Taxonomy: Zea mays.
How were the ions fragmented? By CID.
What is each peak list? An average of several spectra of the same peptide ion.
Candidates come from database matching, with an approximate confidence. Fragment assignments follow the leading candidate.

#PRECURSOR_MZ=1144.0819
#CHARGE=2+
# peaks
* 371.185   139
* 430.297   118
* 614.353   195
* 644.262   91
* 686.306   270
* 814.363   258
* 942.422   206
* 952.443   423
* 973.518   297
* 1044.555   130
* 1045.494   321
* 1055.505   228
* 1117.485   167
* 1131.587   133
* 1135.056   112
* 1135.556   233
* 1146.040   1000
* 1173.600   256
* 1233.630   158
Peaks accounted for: b3 (371.185); y4 (430.297); b5 (686.306); b6 (814.363); b7 (942.422); y9 (973.518); y10 (1044.555); b8 (1055.505); y11 (1131.587); prec-H2O(2+) (1135.056); prec-NH3(2+) (1135.556)
Proposed peptide: LQEWEQQLTSASQQAEALVK (confidence 0.90)
PTMs: none; Chemical formula: C99H159N27O35; Theoretical neutral mass: 2286.1492 Da; Intensity explained: 45%